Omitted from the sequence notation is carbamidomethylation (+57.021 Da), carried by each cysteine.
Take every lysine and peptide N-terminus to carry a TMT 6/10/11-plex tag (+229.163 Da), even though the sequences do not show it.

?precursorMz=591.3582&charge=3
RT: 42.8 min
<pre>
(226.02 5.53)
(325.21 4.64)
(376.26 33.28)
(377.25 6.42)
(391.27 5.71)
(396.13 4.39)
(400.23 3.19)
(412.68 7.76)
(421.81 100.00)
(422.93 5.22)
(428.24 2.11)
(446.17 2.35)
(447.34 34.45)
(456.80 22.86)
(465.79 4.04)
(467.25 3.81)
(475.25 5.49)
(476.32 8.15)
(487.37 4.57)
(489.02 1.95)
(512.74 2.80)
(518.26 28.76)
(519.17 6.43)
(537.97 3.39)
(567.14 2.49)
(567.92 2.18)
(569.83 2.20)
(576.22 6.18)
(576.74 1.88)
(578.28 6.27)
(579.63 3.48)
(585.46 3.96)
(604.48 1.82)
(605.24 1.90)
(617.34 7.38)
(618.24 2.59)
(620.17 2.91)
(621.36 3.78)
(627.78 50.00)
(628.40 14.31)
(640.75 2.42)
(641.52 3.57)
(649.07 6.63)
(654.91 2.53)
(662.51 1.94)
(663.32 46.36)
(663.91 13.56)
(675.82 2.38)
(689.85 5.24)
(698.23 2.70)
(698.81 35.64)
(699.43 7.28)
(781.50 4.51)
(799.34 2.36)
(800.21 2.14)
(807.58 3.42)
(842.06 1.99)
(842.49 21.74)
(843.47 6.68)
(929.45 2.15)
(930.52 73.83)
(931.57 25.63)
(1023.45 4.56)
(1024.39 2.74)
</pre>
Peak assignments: y1 = 376.26, y2 = 447.34, y3 = 518.26, y4 = 617.34, y6 = 842.49, y6++ = 421.81, y7++ = 487.37, y8++ = 537.97, b5 = 799.34, b6 = 930.52, b6++ = 465.79, b9++ = 627.78, b10++ = 663.32, b11++ = 698.81, b5-H2O = 781.50, b6-H2O++ = 456.80, a2 = 428.24, y1 iso1 = 377.25, y3 iso1 = 519.17, y4 iso1 = 618.24, y6 iso1 = 843.47, b6 iso1 = 931.57
Rank 1: ILNQTMPQVAAK, probability 0.99
PTMs: only the fixed ones
Molecular formula: C73[13C]8H140N18[15N]2O21S
Calculated monoisotopic mass: 1771.0432 Da
Precursor mass error: +5.4 ppm
Explained intensity: 74%
Cleavages seen: 7 of 11
Protein match: UDP-N-acetylglucosamine--N-acetylmuramyl-(pentapeptide) pyrophosphoryl-undecaprenol N-acetylglucosamine transferase (murG, Q8X9Y8)
Protein positions: 196-207
Neutral mass: 1771.053 Da

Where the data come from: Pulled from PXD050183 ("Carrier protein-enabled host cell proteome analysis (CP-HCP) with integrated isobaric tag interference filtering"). Species of origin: Escherichia coli. Recorded for this sample: strain: DH5-alpha; material: cell lysate digest; medium: LB broth. For digestion, trypsin was used. Run on Orbitrap Fusion, fragmented with CID. Fragment tolerance: 0.5 m/z.